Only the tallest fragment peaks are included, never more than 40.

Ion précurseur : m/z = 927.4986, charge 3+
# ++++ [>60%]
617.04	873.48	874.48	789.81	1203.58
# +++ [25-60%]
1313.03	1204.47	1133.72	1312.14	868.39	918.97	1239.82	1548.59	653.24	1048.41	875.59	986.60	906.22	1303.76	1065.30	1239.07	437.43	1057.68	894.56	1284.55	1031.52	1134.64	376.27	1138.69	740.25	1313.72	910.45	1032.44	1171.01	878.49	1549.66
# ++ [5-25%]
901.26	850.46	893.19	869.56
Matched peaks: 437.43 [y5²⁺], 617.04 [y8²⁺], 653.24 [b3], 740.25 [b4], 789.81 [y11²⁺], 850.46 [b5-H2O], 868.39 [b5], 869.56 [b5 M+1], 873.48 [y5], 986.60 [y6], 1031.52 [b6], 1133.72 [y7], 1134.64 [y7 M+1], 1203.58 [b8], 1204.47 [b8 M+1], 1284.55 [b9-H2O], 1303.76 [b18²⁺], 1548.59 [b11], 1549.66 [b11 M+1]
Candidates:
1. (+229.16)-EFFSQYGDVMDVFIPK(+229.16)PFR, confident, 99%
Modified residues: a TMT 6/10/11-plex tag on the N-terminus and a TMT 6/10/11-plex tag on K16
Formula: C127[13C]8H196N26[15N]2O33S
Calculated mass: 2779.4449 Da
Mass error: +10.4 ppm
Intensity explained: 54%
Bond coverage: 10 of 18
Protein's organism: Homo sapiens

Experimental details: The sample was prepared from Homo sapiens. FFPE deparaffinisation, heat lysis, FASP trypsin digestion, TMT 11-plex labelling with pooled reference (131C), high-pH reversed-phase fractionation into 10 fractions, nanoLC on C18 50 cm, Orbitrap Fusion Lumos SPS-MS3. Conditions of this sample: material: formalin-fixed paraffin-embedded tumour tissue; clinical group: soft tissue sarcoma; mixed: 10 sarcoma patient samples plus pooled reference; fraction: high-pH fraction 05. Protease: trypsin. Instrument: Orbitrap Fusion Lumos (fragmentation by CID). Fragment m/z values are accurate only to about 0.5.